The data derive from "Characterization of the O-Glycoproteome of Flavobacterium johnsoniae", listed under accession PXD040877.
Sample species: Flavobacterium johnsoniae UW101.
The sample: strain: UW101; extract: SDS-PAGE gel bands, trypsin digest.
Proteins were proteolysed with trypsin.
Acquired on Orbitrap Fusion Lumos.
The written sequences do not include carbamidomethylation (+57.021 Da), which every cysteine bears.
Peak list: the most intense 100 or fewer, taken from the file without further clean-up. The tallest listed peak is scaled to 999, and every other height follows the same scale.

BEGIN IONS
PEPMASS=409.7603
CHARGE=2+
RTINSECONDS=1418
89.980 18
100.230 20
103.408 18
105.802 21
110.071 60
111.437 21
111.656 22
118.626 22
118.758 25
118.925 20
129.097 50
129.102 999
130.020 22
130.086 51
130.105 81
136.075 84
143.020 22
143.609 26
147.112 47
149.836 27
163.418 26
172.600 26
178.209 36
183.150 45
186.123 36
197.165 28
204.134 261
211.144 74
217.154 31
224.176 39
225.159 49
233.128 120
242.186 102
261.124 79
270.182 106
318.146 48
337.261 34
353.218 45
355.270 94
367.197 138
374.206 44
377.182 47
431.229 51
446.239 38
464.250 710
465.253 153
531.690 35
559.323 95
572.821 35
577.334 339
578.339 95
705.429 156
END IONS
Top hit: IKLPYGK, probability 0.75 or LKIPYGK, probability 0.10 or IKIPYGK, probability 0.10
Mass alone cannot separate the I and L versions.
Precursor neutral mass: 817.506 Da
Assignments (top candidate):
129.102	y1-H2O
464.250	y4
577.334	y5
204.134	y2
705.429	y6
465.253	y4 M+1
367.197	y3
233.128	internal PY-CO
242.186	b2
578.339	y5 M+1
355.270	b3
136.075	imm(Y)
130.105	y1-H2O M+1
261.124	internal PY
211.144	internal LP
431.229	internal LPYG
130.086	y1-NH3
225.159	b2-NH3
318.146	internal PYG
147.112	y1
183.150	internal LP-CO
353.218	y6^2
374.206	internal LPY
224.176	b2-H2O
446.239	y4-H2O
186.123	y2-H2O
337.261	b3-H2O